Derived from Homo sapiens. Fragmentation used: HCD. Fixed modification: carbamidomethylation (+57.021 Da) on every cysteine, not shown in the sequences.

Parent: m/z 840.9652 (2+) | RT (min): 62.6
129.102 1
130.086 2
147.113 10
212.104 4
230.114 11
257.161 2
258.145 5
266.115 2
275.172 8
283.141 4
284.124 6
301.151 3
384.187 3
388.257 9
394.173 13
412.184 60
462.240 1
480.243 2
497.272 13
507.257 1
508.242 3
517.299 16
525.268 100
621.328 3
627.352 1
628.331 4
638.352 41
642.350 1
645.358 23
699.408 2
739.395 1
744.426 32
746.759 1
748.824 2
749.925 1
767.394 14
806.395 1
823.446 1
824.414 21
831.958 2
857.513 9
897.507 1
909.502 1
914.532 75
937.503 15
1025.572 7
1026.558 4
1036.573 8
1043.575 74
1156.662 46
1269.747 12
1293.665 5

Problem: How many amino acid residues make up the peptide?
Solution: Peptide length = 15 residues.

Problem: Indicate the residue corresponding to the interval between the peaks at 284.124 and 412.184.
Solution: The two peaks differ by 128.060; this matches glutamine (Q), residue mass 128.059.

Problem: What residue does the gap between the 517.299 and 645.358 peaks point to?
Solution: Spacing 128.059 -> glutamine (Q), residue mass 128.059.

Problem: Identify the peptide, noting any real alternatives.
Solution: [-17.0265]-QATQLLEGLVQELQK
Estimated confidence: 99%

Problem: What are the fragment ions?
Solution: 525.268 [b5], 914.532 [y8], 1043.575 [y9], 412.184 [b4], 1156.662 [y10], 638.352 [b6], 744.426 [y6], 645.358 [y5], 824.414 [b8], 517.299 [y4], 937.503 [b9], 767.394 [b7], 394.173 [b4-H2O], 497.272 [a5], 1269.747 [y11], 230.114 [int TQ], 147.113 [y1], 857.513 [y7], 388.257 [y3], 275.172 [y2], 1036.573 [b10], 1025.572 [y9-H2O], 284.124 [b3], 1293.665 [b12], 258.145 [y2-NH3], 1026.558 [y9-NH3], 212.104 [int TQ-H2O], 628.331 [y5-NH3], 283.141 [int ATQ-H2O], 301.151 [int ATQ], 508.242 [b5-NH3], 384.187 [a4], 621.328 [b6-NH3], 130.086 [y1-NH3], 699.408 [y12++], 266.115 [b3-H2O], 831.958 [p-H2O++], 257.161 [y2-H2O], 909.502 [a9], 507.257 [b5-H2O], 627.352 [y5-H2O], 749.925 [y13++], 129.102 [y1-H2O], 739.395 [a7], 897.507 [y8-NH3]

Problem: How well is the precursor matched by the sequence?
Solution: A theoretical m/z of 840.9620 puts the error at +3.8 ppm.